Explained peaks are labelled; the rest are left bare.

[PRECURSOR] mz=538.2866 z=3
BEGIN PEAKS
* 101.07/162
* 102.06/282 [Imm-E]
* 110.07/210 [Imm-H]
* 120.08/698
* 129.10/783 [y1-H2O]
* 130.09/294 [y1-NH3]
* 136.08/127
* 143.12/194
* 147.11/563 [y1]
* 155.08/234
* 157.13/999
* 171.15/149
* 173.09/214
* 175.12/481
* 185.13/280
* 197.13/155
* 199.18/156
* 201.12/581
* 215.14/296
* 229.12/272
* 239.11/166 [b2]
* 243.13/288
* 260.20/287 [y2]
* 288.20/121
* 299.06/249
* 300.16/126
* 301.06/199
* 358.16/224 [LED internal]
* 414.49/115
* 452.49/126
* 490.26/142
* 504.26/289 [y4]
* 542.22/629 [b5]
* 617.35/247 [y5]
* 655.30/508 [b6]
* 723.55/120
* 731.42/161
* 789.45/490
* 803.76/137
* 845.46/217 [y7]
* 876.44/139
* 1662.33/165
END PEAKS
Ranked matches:
* THSTDILDLLEDLK (50%)
* THSTDILDLLEDIK (50%)

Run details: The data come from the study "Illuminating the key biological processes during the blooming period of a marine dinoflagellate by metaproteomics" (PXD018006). The sample was taken from Prorocentrum donghaiense. Protein digestion was performed with trypsin. Run on Q Exactive HF, fragmented with HCD.